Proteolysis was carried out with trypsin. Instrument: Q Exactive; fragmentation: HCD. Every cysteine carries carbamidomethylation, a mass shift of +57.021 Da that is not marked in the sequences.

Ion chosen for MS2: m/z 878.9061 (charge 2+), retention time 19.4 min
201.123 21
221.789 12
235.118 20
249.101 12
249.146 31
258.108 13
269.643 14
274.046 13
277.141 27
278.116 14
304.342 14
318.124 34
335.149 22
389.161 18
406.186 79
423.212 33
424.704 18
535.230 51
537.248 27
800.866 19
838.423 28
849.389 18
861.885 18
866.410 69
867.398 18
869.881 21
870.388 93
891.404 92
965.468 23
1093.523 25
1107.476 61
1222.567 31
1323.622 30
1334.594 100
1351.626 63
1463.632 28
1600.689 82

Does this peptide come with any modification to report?
None to report.

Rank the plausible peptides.
RHENISEVQEEACR (near certain)

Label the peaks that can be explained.
1334.594 (y11) | 870.388 (p-NH3++) | 891.404 (y7) | 1600.689 (y13) | 406.186 (y3) | 866.410 (b7) | 1351.626 (b11) | 1107.476 (y9) | 535.230 (y4) | 318.124 (y2-NH3) | 423.212 (b3) | 1222.567 (b10) | 1323.622 (a11) | 1463.632 (y12) | 537.248 (b4) | 277.141 (b2-NH3) | 1093.523 (b9) | 965.468 (b8) | 335.149 (y2) | 201.123 (int. IS) | 800.866 (y13++) | 849.389 (b7-NH3) | 389.161 (y3-NH3) | 424.704 (b7-H2O++) | 258.108 (int. QE)

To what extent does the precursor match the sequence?
Calculated m/z: 878.9052; error: +1.0 ppm.

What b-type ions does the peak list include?
b3, b4, b7, b8, b9, b10 and b11.

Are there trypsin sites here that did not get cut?
1 altogether: after R1.